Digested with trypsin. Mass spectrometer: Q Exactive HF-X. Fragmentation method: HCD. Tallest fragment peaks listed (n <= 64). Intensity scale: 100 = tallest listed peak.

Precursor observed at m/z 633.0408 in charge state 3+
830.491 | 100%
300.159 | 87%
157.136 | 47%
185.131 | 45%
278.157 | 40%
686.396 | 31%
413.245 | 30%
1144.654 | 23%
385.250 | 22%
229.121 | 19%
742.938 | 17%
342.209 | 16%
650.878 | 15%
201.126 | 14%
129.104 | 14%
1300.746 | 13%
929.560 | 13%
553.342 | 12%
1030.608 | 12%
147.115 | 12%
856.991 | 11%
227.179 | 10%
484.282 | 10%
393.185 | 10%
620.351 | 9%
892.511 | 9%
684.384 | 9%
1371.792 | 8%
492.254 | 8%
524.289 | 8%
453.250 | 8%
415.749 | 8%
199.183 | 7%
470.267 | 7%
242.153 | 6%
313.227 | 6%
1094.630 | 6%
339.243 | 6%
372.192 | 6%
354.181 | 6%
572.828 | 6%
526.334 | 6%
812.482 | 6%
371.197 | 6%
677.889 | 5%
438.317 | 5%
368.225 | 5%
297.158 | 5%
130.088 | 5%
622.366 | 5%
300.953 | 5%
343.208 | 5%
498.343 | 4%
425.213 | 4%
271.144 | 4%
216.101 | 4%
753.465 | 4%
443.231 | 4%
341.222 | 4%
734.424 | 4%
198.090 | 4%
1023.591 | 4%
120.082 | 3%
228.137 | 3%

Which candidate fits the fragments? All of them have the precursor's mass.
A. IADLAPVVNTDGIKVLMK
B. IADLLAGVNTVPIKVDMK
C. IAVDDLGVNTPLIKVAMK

The answer is B. Count the b and y ions that match: 9 for A, 23 for B and 5 for C.

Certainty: confident
Explained peaks: [(147.115, "y1 +K"), (278.157, "y2 +M"), (393.185, "y3 +D"), (492.254, "y4 +V"), (620.351, "y5 +K"), (830.491, "y7 +PI"), (415.749, "y7^2"), (929.560, "y8 +V"), (1030.608, "y9 +T"), (1144.654, "y10 +N"), (572.828, "y10^2"), (622.366, "y11^2 +V"), (1300.746, "y12 +G"), (650.878, "y12^2"), (1371.792, "y13 +A"), (686.396, "y13^2"), (742.938, "y14^2 +L"), (856.991, "y16^2 +DL"), (892.511, "y17^2 +A"), (185.131, "b2 +IA"), (300.159, "b3 +D"), (413.245, "b4 +L"), (526.334, "b5 +L"), (753.465, "b8 +AGV"), (129.104, "y1-H2O"), (130.088, "y1-NH3"), (812.482, "y7-H2O"), (734.424, "y14-NH3^2"), (157.136, "a2"), (385.250, "a4"), (198.090, "internal NT-H2O"), (199.183, "internal LL-CO"), (201.126, "internal TV"), (216.101, "internal NT"), (227.179, "internal LL"), (228.137, "internal AGV"), (229.121, "internal DL"), (242.153, "internal LAG"), (271.144, "internal GVN"), (339.243, "internal PIK"), (341.222, "internal LAGV"), (342.209, "internal DLL"), (372.192, "internal GVNT"), (553.342, "internal PIKVD"), (684.384, "internal PIKVDM")]